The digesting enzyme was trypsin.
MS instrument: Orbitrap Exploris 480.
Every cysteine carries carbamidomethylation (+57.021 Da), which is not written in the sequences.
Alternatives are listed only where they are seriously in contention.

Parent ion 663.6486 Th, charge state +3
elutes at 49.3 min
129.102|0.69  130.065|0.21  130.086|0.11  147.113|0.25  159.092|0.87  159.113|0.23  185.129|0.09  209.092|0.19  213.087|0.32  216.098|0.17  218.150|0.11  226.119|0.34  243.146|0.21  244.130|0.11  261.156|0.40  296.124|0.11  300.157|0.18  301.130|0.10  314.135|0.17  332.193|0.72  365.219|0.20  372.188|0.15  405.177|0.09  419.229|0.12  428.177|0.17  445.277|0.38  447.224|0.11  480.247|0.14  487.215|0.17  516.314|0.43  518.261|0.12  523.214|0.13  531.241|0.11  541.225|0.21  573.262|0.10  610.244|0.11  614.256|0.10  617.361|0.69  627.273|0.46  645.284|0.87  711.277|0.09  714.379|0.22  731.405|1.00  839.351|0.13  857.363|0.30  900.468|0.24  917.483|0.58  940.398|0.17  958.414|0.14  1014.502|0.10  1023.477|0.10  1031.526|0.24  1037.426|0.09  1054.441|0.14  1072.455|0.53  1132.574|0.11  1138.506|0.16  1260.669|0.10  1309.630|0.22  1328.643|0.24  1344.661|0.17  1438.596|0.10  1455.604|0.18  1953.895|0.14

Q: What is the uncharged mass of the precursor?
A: Take the m/z, subtract 1.00728, multiply what remains by 3, and you get 1987.924 Da.

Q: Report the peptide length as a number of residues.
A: Length: 18 residues.

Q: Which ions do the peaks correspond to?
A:
147.11 → y1 +K
261.16 → y2 +N
332.19 → y3 +A
445.28 → y4 +I
516.31 → y5 +A
617.36 → y6 +T
731.41 → y7 +N
917.48 → y8 +W
1031.53 → y9 +N
1132.57 → y10 +T
1344.66 → y12 +PD
243.15 → b2 +NK
372.19 → b3 +E
487.22 → b4 +D
645.28 → b6 +GT
857.36 → b8 +PD
958.41 → b9 +T
1072.46 → b10 +N
129.10 → y1-H2O
130.09 → y1-NH3
244.13 → y2-NH3
714.38 → y7-NH3
1014.50 → y9-NH3
226.12 → b2-NH3
627.27 → b6-H2O
839.35 → b8-H2O
940.40 → b9-H2O
1054.44 → b10-H2O
1455.60 → b13-H2O
185.13 → internal AI
213.09 → internal PD
216.10 → internal TN
296.12 → internal TPD-H2O
301.13 → internal NW
314.14 → internal TPD
428.18 → internal PDTN
614.26 → internal PDTNW
159.09 → imm. W

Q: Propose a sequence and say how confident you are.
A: NKEDGTPDTNWNTAIANK (very high)

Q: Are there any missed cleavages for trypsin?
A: The number of missed sites is 1: after K2.

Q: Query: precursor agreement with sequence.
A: The calculated m/z is 663.6485, so the error is +0.2 ppm.